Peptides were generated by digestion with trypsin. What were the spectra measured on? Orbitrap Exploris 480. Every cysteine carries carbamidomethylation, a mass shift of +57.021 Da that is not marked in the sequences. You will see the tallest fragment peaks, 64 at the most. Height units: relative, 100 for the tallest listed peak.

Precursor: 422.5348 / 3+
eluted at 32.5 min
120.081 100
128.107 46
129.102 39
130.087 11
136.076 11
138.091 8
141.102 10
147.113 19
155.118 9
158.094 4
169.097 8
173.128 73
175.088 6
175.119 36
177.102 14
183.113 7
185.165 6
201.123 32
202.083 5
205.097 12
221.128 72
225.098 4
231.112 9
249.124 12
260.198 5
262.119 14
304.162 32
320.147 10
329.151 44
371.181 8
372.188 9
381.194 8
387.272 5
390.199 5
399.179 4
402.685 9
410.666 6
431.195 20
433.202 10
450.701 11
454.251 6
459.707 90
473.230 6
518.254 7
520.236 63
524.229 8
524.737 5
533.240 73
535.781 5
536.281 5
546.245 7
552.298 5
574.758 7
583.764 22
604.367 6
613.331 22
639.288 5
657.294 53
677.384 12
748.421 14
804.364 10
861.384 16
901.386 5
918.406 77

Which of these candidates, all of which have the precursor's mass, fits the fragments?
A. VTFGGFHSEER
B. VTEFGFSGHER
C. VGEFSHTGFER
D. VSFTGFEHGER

The answer is VTFGGFHSEER, option A.

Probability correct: 0.99
Marked peaks: 120.081 immonium F, 459.707 y8++, 918.406 y8, 533.240 y9++, 173.128 a2, 221.128 TF-CO internal, 520.236 y4, 657.294 y5, 329.151 y5++, 175.119 y1, 304.162 y2, 201.123 b2, 583.764 y10++, 431.195 y7++, 861.384 y7, 177.102 FG-CO internal, 262.119 FGG internal, 249.124 TF internal, 205.097 FG internal, 450.701 y8-H2O++, 804.364 y6, 320.147 y5-H2O++, 433.202 y3, 231.112 TF-H2O internal, 402.685 y6++, 183.113 b2-H2O, 574.758 y10-H2O++, 546.245 b10++, 901.386 y8-NH3, 639.288 y5-H2O, 399.179 GGFH internal, 158.094 y1-NH3, 225.098 HS internal